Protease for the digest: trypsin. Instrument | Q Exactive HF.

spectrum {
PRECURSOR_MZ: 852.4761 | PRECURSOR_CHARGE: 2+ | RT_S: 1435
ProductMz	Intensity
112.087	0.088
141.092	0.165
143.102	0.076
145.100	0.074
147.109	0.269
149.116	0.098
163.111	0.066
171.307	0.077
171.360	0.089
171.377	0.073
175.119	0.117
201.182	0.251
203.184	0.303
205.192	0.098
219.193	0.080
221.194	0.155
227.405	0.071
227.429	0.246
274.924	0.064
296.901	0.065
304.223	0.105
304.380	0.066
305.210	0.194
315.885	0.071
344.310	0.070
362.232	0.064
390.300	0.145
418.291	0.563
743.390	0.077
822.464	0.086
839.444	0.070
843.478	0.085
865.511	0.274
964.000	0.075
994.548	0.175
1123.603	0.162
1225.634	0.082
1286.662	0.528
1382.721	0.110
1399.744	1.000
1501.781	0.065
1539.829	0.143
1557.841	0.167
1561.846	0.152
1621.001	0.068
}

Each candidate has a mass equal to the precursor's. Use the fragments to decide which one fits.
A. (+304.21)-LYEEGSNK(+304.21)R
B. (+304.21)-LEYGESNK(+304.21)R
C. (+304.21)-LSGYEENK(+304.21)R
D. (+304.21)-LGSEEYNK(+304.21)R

The answer is A.

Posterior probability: 0.98
Ion assignments:
  112.087 R-17 immonium
  175.119 y(1)
  305.210 whole tag
  390.300 a(1)
  418.291 b(1)
  839.444 b(4)
  843.478 precursor-18^2+
  865.511 y(5)
  994.548 y(6)
  1123.603 y(7)
  1286.662 y(8)